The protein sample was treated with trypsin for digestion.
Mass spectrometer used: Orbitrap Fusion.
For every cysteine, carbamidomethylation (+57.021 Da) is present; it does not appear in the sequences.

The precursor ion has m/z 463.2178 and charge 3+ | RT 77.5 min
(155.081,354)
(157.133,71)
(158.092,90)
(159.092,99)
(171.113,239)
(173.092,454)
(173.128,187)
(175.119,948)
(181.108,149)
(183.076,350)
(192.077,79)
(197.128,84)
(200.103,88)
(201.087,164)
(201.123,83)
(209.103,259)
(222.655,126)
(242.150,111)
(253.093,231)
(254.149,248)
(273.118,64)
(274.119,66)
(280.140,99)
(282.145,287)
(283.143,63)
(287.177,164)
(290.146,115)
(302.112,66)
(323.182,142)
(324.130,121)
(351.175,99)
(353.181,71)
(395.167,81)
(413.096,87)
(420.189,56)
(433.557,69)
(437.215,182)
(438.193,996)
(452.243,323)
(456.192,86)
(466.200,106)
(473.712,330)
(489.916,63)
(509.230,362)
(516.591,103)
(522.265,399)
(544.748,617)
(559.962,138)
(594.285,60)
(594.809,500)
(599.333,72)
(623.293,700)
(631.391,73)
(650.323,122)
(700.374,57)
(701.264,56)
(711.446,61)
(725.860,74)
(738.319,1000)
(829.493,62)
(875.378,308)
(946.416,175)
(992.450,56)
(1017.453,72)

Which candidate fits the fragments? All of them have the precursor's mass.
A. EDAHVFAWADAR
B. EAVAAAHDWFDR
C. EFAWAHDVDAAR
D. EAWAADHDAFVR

Answer: B, EAVAAAHDWFDR. Matched b and y ions stand at 1 for A, 15 for B, 1 for C and 3 for D.

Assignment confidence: 99%
Labelled peaks:
| m/z | ion |
|---|---|
| 175.12 | y1 |
| 290.15 | y2 |
| 437.22 | y3 |
| 623.29 | y4 |
| 738.32 | y5 |
| 875.38 | y6 |
| 438.19 | y6++ |
| 946.42 | y7 |
| 473.71 | y7++ |
| 1017.45 | y8 |
| 509.23 | y8++ |
| 544.75 | y9++ |
| 594.29 | y10++ |
| 201.09 | b2 |
| 650.32 | b7 |
| 158.09 | y1-NH3 |
| 273.12 | y2-NH3 |
| 420.19 | y3-NH3 |
| 183.08 | b2-H2O |
| 282.15 | b3-H2O |
| 353.18 | b4-H2O |
| 173.09 | a2 |
| 171.11 | int(AV) |
| 181.11 | int(AH-CO) |
| 209.10 | int(AH) |
| 242.15 | int(AVA) |
| 253.09 | int(HD) |
| 274.12 | int(DW-CO) |
| 280.14 | int(AAH) |
| 302.11 | int(DW) |
| 324.13 | int(AHD) |
| 351.18 | int(AAAH) |
| 395.17 | int(AAHD) |
| 159.09 | imm W |